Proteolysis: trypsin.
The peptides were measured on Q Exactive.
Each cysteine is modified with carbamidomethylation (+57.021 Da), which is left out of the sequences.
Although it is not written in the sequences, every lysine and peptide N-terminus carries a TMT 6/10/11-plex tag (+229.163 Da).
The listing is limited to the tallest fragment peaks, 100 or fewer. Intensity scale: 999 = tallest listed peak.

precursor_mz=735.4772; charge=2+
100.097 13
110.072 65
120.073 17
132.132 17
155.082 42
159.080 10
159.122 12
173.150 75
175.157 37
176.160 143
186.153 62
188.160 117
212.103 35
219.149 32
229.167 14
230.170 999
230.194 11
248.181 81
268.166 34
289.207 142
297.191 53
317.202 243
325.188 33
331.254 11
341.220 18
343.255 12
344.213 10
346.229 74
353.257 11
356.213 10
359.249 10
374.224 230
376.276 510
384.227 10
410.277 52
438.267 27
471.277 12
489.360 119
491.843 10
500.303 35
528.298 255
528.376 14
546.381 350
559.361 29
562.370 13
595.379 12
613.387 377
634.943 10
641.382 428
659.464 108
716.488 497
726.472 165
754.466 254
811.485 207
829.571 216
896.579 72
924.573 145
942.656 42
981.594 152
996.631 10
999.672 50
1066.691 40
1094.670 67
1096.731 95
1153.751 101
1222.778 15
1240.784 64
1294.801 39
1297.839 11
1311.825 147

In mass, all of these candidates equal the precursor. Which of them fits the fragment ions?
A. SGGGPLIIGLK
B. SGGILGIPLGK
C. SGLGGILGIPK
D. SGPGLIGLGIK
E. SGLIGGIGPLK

Option D: SGPGLIGLGIK.

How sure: near certain, 99%
Peak labels: int GP = 155.082; int GPG = 212.103; cleaved tag = 230.170; int PGL = 268.166; a1 = 289.207; b1 = 317.202; int GPGL = 325.188; int GLIG = 341.220; a2 = 346.229; b2-H2O = 356.213; y1-NH3 = 359.249; b2 = 374.224; y1 = 376.276; b3 = 471.277; y2 = 489.360; a4 = 500.303; b4 = 528.298; y3 = 546.381; a5 = 613.387; b5 = 641.382; y4 = 659.464; y5 = 716.488; parent-H2O++ = 726.472; b6 = 754.466; b7 = 811.485; y6 = 829.571; a8 = 896.579; b8 = 924.573; y7 = 942.656; b9 = 981.594; y8 = 999.672; b10 = 1094.670; y9 = 1096.731; y10 = 1153.751